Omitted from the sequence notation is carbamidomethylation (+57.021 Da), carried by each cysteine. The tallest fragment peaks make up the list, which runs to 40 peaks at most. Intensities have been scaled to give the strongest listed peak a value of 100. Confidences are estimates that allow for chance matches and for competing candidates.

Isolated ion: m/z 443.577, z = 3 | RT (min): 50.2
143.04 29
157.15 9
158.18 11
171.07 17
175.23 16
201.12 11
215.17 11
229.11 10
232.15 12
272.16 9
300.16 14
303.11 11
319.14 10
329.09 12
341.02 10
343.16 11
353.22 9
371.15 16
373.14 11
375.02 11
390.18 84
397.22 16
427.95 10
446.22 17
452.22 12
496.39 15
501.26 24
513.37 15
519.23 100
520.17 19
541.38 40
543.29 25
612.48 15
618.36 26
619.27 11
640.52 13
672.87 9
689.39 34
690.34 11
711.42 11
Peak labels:
| m/z | ion |
|---|---|
| 175.23 | y1 +R |
| 232.15 | y2 +G |
| 303.11 | y3 +A |
| 390.18 | y4 +S |
| 519.23 | y5 +E |
| 618.36 | y6 +V |
| 689.39 | y7 +A |
| 171.07 | b2 +VA |
| 371.15 | b4 +AE |
| 541.38 | b6 +GL |
| 640.52 | b7 +V |
| 711.42 | b8 +A |
| 157.15 | y1-18 |
| 501.26 | y5-18 |
| 353.22 | b4-18 |
| 143.04 | a2 |
| 520.17 | y5 M+1 |
| 619.27 | y6 M+1 |
| 690.34 | y7 M+1 |
Best hit: VAAEGLVAVESAGR, probability 99%
Formula: C56H97N17O20
Protein: Elongation factor Ts (tsf, A9W4G4)
Location: 56-69
Species: Methylorubrum extorquens
Neutral mass: 1327.709 Da

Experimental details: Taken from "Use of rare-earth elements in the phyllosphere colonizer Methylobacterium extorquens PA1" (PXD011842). The sample was prepared from Methylorubrum extorquens PA1. Conditions of this sample: strain: PA1; material: bacterial cells. enzyme=trypsin. MS2 spectra: HCD, acquired on Orbitrap Fusion. The fragment scans are low resolution (about ±0.5 m/z).